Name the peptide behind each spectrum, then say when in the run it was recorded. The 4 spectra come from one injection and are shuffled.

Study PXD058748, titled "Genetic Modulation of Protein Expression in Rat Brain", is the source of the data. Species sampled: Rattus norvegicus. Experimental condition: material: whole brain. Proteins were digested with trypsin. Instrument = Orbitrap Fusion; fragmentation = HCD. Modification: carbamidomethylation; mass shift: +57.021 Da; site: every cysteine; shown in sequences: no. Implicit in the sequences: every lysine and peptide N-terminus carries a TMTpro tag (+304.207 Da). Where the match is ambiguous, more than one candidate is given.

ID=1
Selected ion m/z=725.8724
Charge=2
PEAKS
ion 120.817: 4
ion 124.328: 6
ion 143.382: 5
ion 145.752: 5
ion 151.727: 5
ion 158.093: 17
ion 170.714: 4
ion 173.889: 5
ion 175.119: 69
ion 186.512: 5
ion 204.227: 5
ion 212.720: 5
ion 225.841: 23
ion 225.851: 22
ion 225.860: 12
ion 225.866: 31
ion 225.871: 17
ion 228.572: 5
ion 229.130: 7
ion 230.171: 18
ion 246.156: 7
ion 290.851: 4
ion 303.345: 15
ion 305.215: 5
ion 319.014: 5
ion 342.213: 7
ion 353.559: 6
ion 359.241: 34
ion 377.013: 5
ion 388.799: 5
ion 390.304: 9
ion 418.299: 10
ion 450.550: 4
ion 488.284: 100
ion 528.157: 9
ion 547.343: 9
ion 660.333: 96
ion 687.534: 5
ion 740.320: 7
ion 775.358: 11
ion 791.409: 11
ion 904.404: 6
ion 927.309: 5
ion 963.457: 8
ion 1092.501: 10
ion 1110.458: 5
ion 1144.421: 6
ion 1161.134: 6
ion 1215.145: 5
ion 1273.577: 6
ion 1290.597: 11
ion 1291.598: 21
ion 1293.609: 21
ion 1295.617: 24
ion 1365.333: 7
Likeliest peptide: LEEDGDELAR [99%]
Ion assignments:
| m/z | ion |
|---|---|
| 158.093 | y1-17 |
| 175.119 | y1 |
| 229.130 | y2-17 |
| 246.156 | y2 |
| 305.215 | tag ion |
| 342.213 | y3-17 |
| 359.241 | y3 |
| 390.304 | a1 |
| 418.299 | b1 |
| 488.284 | y4 |
| 547.343 | b2 |
| 660.333 | y6 |
| 775.358 | y7 |
| 791.409 | b4 |
| 904.404 | y8 |
| 963.457 | b6 |
| 1092.501 | b7 |
Eluted at 70.8 min

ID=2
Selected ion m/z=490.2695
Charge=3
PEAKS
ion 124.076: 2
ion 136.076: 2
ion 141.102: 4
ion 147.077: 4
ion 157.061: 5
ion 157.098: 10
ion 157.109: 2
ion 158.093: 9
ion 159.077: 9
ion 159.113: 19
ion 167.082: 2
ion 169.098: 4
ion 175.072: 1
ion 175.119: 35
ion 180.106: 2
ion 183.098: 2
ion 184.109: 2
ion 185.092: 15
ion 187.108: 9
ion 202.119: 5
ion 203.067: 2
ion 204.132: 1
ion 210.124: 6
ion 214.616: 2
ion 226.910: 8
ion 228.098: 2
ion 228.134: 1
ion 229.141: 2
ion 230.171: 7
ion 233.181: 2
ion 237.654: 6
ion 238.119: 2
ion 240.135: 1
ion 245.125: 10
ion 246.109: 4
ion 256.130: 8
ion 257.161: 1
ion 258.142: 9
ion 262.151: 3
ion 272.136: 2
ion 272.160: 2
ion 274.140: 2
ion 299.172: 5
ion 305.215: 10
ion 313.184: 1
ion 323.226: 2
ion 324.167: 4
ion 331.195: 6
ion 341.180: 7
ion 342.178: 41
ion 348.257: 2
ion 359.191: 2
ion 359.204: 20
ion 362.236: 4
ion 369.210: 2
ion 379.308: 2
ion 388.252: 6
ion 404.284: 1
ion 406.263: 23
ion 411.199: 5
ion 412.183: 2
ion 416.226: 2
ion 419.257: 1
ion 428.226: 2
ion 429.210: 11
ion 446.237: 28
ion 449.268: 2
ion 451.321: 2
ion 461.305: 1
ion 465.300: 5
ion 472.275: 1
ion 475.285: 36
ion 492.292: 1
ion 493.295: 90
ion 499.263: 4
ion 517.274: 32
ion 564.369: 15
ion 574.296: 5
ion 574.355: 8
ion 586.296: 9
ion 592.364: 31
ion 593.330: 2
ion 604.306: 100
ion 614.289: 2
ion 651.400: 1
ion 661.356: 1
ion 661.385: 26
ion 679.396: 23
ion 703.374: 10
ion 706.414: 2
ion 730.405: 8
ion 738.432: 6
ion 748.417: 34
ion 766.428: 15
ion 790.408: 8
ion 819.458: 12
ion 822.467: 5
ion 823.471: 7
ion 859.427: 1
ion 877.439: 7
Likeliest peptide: TSVSSVSASPSR [99%]
Ion assignments:
| m/z | ion |
|---|---|
| 147.077 | int SS-28 |
| 157.061 | int SS-18 |
| 157.098 | int SP-28 |
| 157.109 | y1-18 |
| 158.093 | y1-17 |
| 159.077 | int SA |
| 159.113 | int SV-28 |
| 167.082 | int SP-18 |
| 169.098 | int SV-18 |
| 175.072 | int SS |
| 175.119 | y1 |
| 180.106 | y3^2 |
| 185.092 | int SP |
| 187.108 | int SV |
| 214.616 | y4-18^2 |
| 228.098 | int SAS-18 |
| 238.119 | int ASP-18 |
| 245.125 | y2-17 |
| 246.109 | int SAS |
| 256.130 | int ASP |
| 262.151 | y2 |
| 274.140 | int SVS |
| 305.215 | tag ion |
| 342.178 | y3-17 |
| 359.204 | y3 |
| 406.263 | b1 |
| 428.226 | y4-18 |
| 429.210 | y4-17 |
| 446.237 | y4 |
| 465.300 | a2 |
| 475.285 | b2-18 |
| 493.295 | b2 |
| 499.263 | y5-18 |
| 517.274 | y5 |
| 564.369 | a3 |
| 574.355 | b3-18 |
| 586.296 | y6-18 |
| 592.364 | b3 |
| 604.306 | y6 |
| 651.400 | a4 |
| 661.385 | b4-18 |
| 679.396 | b4 |
| 703.374 | y7 |
| 738.432 | a5 |
| 748.417 | b5-18 |
| 766.428 | b5 |
| 790.408 | y8 |
| 859.427 | y9-18 |
| 877.439 | y9 |
Eluted at 45.7 min

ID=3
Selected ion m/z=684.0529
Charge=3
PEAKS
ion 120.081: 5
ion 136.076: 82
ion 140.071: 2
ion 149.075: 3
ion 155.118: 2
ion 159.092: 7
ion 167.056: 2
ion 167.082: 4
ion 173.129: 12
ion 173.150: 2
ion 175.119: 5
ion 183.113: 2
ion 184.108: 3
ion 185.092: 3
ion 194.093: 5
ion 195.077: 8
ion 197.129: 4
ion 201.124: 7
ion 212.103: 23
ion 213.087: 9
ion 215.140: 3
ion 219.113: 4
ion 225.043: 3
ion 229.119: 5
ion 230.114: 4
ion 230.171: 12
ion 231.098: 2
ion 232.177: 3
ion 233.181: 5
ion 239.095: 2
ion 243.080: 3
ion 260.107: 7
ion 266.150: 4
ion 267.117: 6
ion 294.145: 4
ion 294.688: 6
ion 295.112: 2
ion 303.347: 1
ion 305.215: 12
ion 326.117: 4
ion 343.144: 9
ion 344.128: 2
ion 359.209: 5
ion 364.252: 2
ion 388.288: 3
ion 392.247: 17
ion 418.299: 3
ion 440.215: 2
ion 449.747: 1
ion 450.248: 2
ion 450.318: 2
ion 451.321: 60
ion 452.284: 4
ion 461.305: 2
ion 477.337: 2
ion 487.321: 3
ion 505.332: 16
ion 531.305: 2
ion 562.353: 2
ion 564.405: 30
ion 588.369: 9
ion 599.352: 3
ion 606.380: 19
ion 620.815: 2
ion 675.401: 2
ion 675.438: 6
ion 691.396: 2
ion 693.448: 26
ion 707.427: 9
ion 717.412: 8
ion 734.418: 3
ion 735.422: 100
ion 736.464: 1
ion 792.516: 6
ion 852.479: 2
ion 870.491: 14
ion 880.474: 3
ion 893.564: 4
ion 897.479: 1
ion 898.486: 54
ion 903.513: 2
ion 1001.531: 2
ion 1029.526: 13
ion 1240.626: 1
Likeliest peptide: SLTEYMQTVELK [99%]
Ion assignments:
| m/z | ion |
|---|---|
| 136.076 | imm Y |
| 173.129 | int TV-28 |
| 183.113 | int TV-18 |
| 197.129 | int LT-18 |
| 201.124 | int TV |
| 212.103 | int QT-18 |
| 213.087 | int TE-18 |
| 215.140 | int LT |
| 229.119 | int VE |
| 230.114 | int QT |
| 231.098 | int TE |
| 260.107 | int MQ |
| 267.117 | int YM-28 |
| 295.112 | int YM |
| 305.215 | tag ion |
| 364.252 | a1 |
| 392.247 | b1 |
| 451.321 | y1 |
| 477.337 | a2 |
| 487.321 | b2-18 |
| 505.332 | b2 |
| 564.405 | y2 |
| 588.369 | b3-18 |
| 606.380 | b3 |
| 675.438 | y3-18 |
| 693.448 | y3 |
| 707.427 | a4 |
| 717.412 | b4-18 |
| 735.422 | b4 |
| 792.516 | y4 |
| 870.491 | a5 |
| 880.474 | b5-18 |
| 893.564 | y5 |
| 898.486 | b5 |
| 1001.531 | a6 |
| 1029.526 | b6 |
| 1240.626 | b8-18 |
Eluted at 106.9 min

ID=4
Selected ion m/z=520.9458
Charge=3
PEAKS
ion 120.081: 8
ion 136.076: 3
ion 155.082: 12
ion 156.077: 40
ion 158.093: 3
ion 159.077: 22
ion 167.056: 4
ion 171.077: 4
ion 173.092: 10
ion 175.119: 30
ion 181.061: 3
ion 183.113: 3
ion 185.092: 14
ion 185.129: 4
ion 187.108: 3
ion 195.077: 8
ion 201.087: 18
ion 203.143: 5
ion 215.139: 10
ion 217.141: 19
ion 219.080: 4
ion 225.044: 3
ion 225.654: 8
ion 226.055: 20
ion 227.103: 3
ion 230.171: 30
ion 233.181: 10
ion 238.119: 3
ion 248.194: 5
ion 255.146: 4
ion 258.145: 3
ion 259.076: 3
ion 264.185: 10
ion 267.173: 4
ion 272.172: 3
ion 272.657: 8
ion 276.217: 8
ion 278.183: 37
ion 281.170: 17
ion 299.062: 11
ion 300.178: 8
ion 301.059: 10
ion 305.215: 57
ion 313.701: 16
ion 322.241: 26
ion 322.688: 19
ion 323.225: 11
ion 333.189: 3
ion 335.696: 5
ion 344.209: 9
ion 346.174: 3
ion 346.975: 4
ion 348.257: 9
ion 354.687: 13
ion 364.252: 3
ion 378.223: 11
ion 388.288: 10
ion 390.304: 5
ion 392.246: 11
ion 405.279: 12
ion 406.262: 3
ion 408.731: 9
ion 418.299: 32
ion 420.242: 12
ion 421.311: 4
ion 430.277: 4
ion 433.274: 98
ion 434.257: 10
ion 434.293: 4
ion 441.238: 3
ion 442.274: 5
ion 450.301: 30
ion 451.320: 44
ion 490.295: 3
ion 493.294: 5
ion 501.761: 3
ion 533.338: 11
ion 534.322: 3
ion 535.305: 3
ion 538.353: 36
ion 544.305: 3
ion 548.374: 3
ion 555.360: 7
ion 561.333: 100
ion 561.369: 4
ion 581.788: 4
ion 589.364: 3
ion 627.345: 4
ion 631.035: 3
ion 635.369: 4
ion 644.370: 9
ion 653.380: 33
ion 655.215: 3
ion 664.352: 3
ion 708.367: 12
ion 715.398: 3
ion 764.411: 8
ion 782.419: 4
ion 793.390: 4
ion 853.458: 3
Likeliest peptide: QQM[Oxidation]AEDSK [99%]
Ion assignments:
| m/z | ion |
|---|---|
| 305.215 | tag ion |
| 405.279 | a1 |
| 433.274 | b1 |
| 434.293 | y1-17 |
| 451.320 | y1 |
| 533.338 | a2 |
| 538.353 | y2 |
| 544.305 | b2-17 |
| 561.333 | b2 |
| 635.369 | y3-18 |
| 644.370 | b3-64 |
| 653.380 | y3 |
| 708.367 | b3 |
| 764.411 | y4-18 |
| 782.419 | y4 |
| 853.458 | y5 |
Eluted at 33.2 min